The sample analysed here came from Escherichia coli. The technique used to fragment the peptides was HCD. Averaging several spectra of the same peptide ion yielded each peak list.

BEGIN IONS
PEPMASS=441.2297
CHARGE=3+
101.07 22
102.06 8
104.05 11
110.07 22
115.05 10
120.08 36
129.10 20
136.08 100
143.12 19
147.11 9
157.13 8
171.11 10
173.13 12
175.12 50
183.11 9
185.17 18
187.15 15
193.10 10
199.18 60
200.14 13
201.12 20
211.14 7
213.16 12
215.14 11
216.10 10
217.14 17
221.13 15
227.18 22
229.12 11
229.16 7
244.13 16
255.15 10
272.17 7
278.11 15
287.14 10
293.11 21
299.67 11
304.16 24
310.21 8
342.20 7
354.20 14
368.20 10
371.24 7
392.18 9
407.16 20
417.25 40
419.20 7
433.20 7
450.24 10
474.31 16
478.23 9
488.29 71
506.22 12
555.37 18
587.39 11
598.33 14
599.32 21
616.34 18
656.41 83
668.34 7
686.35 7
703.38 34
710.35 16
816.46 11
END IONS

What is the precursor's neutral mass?
The expression (m/z − 1.00728) × 3 evaluates to 1320.667 Da.

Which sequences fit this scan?
GGYEVLSQALER
How sure: very high
Runners-up: none

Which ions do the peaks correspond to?
101.07,imm(Q)
102.06,imm(E)
115.05,b2
136.08,imm(Y)
175.12,y1
278.11,b3
287.14,y2-NH3
299.67,y5-H2O 2+
304.16,y2
342.20,int. EVL
392.18,int. YEV
407.16,b4
417.25,y3
478.23,a5
488.29,y4
506.22,b5
598.33,y5-H2O
599.32,y5-NH3
616.34,y5
686.35,y6-NH3
703.38,y6
816.46,y7

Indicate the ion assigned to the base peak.
Ion imm(Y) is the peak at m/z 136.08: the immonium ion of tyrosine.

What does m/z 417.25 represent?
The signal at m/z 417.25 is annotated y3: the last 3 residues (LER), charge 1+.